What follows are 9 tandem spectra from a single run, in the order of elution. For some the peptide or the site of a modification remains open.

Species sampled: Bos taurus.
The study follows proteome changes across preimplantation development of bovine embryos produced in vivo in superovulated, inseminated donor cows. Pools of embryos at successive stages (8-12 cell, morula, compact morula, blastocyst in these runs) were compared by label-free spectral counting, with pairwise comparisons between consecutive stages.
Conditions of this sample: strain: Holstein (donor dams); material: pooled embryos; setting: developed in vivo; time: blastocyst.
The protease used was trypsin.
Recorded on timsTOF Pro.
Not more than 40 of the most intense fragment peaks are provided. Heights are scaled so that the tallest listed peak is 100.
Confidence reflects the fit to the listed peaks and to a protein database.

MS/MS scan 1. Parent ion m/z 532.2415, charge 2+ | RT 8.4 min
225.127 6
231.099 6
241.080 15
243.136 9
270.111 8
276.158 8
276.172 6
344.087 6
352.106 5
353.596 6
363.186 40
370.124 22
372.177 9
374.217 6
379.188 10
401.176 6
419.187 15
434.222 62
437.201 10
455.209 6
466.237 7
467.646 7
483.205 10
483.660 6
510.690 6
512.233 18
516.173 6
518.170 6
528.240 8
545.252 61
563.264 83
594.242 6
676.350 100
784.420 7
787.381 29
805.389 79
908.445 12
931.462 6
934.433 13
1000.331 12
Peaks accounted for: 363.186 = y3 +SEK; 434.222 = y4 +A; 563.264 = y5 +E; 676.350 = y6 +L; 805.389 = y7 +E; 934.433 = y8 +E; 545.252 = y5-H2O; 787.381 = y7-H2O; 241.080 = b2-H2O; 370.124 = b3-H2O; 483.205 = b4-H2O; 231.099 = a2; 372.177 = internal EEL
Rank 1: EEELEASEK
Conf.: 0.99
Other possibilities: none in contention
Precursor mass error: -3.1 ppm | Backbone bonds with an ion: 6 of 8 | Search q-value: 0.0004

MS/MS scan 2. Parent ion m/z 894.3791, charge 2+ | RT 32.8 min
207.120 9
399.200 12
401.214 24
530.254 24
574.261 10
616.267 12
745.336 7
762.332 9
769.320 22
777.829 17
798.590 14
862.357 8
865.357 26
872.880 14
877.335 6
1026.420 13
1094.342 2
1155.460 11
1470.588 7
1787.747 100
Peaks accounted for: 401.214 = y3 +PER; 530.254 = y4 +E; 1026.420 = y8; 1155.460 = y9 +E; 762.332 = b7; 616.267 = b6-NH3; 1787.747 = precursor; 399.200 = internal IGNN
Rank 1: YAIGNNEYGEM(+15.99)EPER
Conf.: 0.90
Other possibilities: none in contention
Precursor mass error: -1.8 ppm | Backbone bonds with an ion: 4 of 14 | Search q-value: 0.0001

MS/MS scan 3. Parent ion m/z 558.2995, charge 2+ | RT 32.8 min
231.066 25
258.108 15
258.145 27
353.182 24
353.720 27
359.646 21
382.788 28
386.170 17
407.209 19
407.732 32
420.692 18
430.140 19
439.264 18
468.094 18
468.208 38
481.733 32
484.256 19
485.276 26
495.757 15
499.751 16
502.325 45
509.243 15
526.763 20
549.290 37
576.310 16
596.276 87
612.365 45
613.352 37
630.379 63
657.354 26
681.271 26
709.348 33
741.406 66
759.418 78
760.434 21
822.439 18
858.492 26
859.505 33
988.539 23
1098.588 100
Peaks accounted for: 502.325 = y4; 630.379 = y5 +Q; 759.418 = y6 +E; 858.492 = y7 +V; 258.108 = b2 +QE; 258.145 = y2-H2O; 612.365 = y5-H2O; 613.352 = y5-NH3; 741.406 = y6-H2O; 468.208 = b4-H2O; 709.348 = b6-H2O; 822.439 = b7-H2O; 549.290 = precursor-H2O++
Rank 1: QEVEQLIEK
Conf.: 0.99
Other possibilities: none in contention
Precursor mass error: -2.3 ppm | Backbone bonds with an ion: 4 of 8 | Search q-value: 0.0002

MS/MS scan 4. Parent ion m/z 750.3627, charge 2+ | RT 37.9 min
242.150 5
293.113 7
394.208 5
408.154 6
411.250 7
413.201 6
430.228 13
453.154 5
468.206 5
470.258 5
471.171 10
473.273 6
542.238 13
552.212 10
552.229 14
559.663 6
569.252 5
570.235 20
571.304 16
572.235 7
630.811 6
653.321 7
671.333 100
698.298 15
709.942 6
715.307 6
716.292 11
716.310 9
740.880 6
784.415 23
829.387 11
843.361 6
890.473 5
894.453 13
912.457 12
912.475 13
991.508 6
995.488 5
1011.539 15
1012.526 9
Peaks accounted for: 430.228 = y4; 671.333 = y7 +PGS; 784.415 = y8 +L; 912.475 = y9 +Q; 1011.539 = y10 +V; 716.310 = b6; 829.387 = b7 +L; 413.201 = y4-NH3; 653.321 = y7-H2O; 894.453 = y9-H2O; 471.171 = b4-H2O; 570.235 = b5-H2O; 698.298 = b6-H2O; 242.150 = internal QL; 468.206 = internal PGSPE
Rank 1: EEETVQLPGSPEGK
Conf.: 0.90
Other possibilities: none in contention
Precursor mass error: -2.8 ppm | Backbone bonds with an ion: 5 of 13 | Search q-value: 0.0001

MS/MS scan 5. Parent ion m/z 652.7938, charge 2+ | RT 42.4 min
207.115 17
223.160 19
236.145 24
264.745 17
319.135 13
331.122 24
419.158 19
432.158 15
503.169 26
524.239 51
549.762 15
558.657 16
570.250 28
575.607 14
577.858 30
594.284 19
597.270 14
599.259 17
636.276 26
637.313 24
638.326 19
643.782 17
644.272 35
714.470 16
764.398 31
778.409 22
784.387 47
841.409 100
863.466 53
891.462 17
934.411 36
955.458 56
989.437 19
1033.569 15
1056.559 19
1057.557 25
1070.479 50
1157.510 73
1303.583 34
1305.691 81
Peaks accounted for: 524.239 = y4; 784.387 = y6 +FL; 841.409 = y7 +G; 955.458 = y8 +N; 1070.479 = y9 +D; 1157.510 = y10 +S; 570.250 = y10-H2O++; 207.115 = a2; 643.782 = precursor-H2O++
Rank 1: FSDNGFLM(+15.99)TEK
Conf.: 0.99
Other possibilities: none in contention
Precursor mass error: -1.8 ppm | Backbone bonds with an ion: 6 of 10 | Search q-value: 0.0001

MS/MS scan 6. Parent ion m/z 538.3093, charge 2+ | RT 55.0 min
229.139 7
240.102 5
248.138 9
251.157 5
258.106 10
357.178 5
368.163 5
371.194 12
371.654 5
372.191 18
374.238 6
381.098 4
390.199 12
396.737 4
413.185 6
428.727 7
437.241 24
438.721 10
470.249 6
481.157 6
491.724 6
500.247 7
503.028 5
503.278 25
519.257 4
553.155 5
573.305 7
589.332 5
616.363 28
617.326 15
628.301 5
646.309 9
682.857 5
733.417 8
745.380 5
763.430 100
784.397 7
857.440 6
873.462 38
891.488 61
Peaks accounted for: 374.238 = y3 +QVK; 503.278 = y4 +E; 616.363 = y5 +L; 763.430 = y6 +F; 891.488 = y7 +Q; 437.241 = y7-H2O++; 258.106 = internal EQ; 372.191 = internal FLE-H2O; 390.199 = internal FLE
Rank 1: ALQFLEQVK
Conf.: 0.99
Other possibilities: none in contention
Precursor mass error: -3.1 ppm | Backbone bonds with an ion: 5 of 8 | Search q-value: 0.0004

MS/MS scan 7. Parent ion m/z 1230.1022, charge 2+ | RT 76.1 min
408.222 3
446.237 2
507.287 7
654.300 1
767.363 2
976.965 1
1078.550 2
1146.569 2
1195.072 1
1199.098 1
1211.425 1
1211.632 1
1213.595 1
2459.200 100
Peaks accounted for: 446.237 = y4; 767.363 = y7 +YGT; 1078.550 = y10 +PLT; 976.965 = y18++; 408.222 = b5; 507.287 = b6 +V; 2459.200 = precursor
Rank 1: APPAAVPLDLDM(+15.99)SSPLTYGTPSSR
Conf.: 0.60
Other possibilities: none in contention

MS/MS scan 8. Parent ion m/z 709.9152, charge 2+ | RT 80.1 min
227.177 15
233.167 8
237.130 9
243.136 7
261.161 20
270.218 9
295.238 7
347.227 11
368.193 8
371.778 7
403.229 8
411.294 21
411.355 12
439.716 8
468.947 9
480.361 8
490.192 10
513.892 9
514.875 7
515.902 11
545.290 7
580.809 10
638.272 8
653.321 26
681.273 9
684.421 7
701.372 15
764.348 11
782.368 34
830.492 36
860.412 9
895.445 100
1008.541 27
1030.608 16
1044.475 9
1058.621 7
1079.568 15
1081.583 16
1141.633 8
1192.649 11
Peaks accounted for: 403.229 = y3 +QQK; 653.321 = y5 +SY; 782.368 = y6 +E; 895.445 = y7 +L; 1008.541 = y8 +L; 1079.568 = y9 +A; 1192.649 = y10 +I; 227.177 = b2 +LL; 411.294 = b4 +IA; 764.348 = y6-H2O; 439.716 = y7-NH3++
Rank 1: LLIALLESYQQK
Conf.: 0.99
Other possibilities: none in contention
Precursor mass error: -1.6 ppm | Backbone bonds with an ion: 7 of 11 | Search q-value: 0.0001

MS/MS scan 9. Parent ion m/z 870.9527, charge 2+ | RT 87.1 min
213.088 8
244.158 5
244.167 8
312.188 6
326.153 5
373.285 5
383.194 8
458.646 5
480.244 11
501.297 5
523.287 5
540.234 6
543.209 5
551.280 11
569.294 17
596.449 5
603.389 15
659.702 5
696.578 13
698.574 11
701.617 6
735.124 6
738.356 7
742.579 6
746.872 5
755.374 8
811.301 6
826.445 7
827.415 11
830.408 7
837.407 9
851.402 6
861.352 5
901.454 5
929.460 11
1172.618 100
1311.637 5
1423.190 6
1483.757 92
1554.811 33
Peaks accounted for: 244.167 = y2 +PK; 603.389 = y5 +FLV; 1172.618 = y10; 1483.757 = y13 +PDV; 1554.811 = y14 +A; 569.294 = b6; 551.280 = b6-H2O; 213.088 = internal PD; 383.194 = internal VAPD
Rank 1: SVAPDVPEDLDFLVPK
Conf.: 0.90
Other possibilities: none in contention
Precursor mass error: -4.2 ppm | Backbone bonds with an ion: 5 of 15 | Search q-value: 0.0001